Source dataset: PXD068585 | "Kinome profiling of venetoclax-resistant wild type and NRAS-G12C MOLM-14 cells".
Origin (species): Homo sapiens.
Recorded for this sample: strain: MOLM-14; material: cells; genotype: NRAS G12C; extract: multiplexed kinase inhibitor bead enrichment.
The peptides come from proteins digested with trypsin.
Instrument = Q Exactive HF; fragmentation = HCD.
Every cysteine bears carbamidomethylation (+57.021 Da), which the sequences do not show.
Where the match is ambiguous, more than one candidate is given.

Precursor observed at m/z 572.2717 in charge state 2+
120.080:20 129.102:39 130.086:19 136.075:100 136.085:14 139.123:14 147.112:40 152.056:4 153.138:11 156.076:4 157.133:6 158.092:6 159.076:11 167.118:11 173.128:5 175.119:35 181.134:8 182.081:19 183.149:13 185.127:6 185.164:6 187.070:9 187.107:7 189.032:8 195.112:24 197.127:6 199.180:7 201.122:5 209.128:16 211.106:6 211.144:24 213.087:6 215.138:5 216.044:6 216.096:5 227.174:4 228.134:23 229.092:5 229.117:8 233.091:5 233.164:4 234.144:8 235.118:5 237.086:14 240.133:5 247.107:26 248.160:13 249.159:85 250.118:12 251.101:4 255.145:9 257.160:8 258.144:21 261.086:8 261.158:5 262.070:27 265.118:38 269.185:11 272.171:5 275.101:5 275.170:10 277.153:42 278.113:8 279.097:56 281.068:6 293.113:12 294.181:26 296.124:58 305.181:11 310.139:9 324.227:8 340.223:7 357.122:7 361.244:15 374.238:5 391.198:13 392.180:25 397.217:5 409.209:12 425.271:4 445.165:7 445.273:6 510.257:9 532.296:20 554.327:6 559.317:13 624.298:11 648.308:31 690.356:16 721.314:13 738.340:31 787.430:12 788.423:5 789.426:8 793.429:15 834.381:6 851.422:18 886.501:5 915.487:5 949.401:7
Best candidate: EYINNTDFK
Posterior probability: 99%
Alternatives: -
Modifications: none
Formula: C51H74N12O18
Calculated mass: 1142.5244 Da
Precursor error: +3.9 ppm
Intensity explained: 33%
Cleavages seen: 7 of 8
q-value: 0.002
From protein: Casein kinase II subunit alpha' (CSNK2A2, P19784)
Observed mass: 1142.529 Da
Peptide ends: one end was not made by the enzyme
Stretches of unproven order: E1-Y2
Fragment assignments: 120.080 F immonium | 129.102 y1-H2O | 130.086 y1-NH3 | 136.075 Y immonium | 147.112 y1 | 265.118 a2 | 275.101 b2-H2O | 277.153 y2-NH3 | 293.113 b2 | 294.181 y2 | 391.198 y3-H2O | 392.180 y3-NH3 | 409.209 y3 | 445.165 int(NNTD) | 510.257 y4 | 624.298 y5 | 721.314 y6-NH3 | 738.340 y6 | 851.422 y7